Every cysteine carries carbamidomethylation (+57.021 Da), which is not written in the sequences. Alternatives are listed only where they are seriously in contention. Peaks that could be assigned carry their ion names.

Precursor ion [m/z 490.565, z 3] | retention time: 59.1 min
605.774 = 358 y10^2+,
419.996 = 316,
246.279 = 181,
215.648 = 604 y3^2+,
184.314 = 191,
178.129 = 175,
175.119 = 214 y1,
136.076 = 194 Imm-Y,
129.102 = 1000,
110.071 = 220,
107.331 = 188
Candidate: KMYNDASDDVRR
Certainty: 0.90
Mods: none | Monoisotopic mass: 1468.6729 Da | Intensity explained: 38% | Source protein: SGS domain-containing protein (CELE_D1054.3, Q18949) | Location: 146-157 | Species: Caenorhabditis elegans | Neutral mass: 1468.673 Da | Residues whose order the peaks leave open: K1-M2, Y3-D9, V10-R11

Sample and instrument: Derived from Caenorhabditis elegans. Experimental condition: material: whole animals, neuronal proteins labelled by TurboID; genotype: pan-neuronal pkc-1(A160E) gain of function; pan-neuronal TurboID; time: young adult; extract: streptavidin-enriched proteins, total peptides. Enzymatic digestion was performed using trypsin. MS instrument: Q Exactive HF | fragmentation: HCD.